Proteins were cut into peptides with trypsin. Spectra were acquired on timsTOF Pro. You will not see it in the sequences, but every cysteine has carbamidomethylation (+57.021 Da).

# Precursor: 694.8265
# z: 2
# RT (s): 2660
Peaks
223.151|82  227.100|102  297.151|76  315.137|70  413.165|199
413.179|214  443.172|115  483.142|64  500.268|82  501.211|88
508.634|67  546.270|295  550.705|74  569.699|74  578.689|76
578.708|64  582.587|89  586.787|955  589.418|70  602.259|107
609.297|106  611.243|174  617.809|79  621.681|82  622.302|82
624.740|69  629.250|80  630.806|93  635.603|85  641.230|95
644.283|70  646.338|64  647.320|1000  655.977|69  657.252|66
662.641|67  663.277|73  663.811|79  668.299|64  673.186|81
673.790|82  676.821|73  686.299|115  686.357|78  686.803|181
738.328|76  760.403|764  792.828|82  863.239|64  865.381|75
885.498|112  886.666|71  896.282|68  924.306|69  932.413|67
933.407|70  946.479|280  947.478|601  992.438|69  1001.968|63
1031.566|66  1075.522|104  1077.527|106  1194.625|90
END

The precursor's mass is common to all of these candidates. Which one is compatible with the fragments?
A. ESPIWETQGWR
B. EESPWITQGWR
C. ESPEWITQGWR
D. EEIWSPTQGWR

It is C, ESPEWITQGWR.

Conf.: confident, 99%
Explained peaks: y4+ at 546.270, y5+ at 647.320, y6+ at 760.403, y7+ at 946.479, y8+ at 1075.522, y9++ at 586.787, b4+ at 443.172, b5+ at 629.250, b5-H2O+ at 611.243, internal PE at 227.100, internal PEW at 413.179